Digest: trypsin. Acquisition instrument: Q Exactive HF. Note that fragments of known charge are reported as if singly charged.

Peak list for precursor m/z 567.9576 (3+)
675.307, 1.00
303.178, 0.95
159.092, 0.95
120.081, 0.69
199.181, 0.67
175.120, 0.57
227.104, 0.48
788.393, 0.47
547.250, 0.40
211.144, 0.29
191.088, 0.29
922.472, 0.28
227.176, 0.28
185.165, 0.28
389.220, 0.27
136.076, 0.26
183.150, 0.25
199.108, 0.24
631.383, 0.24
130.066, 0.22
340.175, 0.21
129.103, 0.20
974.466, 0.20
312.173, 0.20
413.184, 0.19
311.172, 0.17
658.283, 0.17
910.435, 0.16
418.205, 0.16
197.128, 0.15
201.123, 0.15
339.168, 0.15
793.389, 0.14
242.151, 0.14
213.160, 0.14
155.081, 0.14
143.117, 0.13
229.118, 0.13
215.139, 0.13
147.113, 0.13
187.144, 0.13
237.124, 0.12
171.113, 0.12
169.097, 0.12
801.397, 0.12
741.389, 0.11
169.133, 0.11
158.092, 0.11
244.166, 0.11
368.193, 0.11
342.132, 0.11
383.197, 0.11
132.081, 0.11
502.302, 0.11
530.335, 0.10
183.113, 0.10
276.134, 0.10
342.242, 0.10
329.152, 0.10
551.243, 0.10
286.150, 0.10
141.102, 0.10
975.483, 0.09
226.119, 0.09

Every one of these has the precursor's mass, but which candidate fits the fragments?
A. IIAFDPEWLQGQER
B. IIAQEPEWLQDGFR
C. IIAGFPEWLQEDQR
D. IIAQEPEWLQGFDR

C. Ion types: b and y; matched: 2 for A, 3 for B, 9 for C and 3 for D.

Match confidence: 0.99
Marked peaks: 120.08 (immonium F), 158.09 (y1-NH3), 159.09 (immonium W), 175.12 (y1), 199.11 (int. PE-CO), 199.18 (a2), 227.10 (int. PE), 227.18 (b2), 242.15 (int. LQ), 276.13 (int. AGF), 286.15 (y2-NH3), 303.18 (y2), 329.15 (y5-H2O++), 389.22 (int. IAGF), 413.18 (int. PEW), 418.21 (y3), 502.30 (b5), 547.25 (y4), 658.28 (y5-NH3), 675.31 (y5), 788.39 (y6), 974.47 (y7)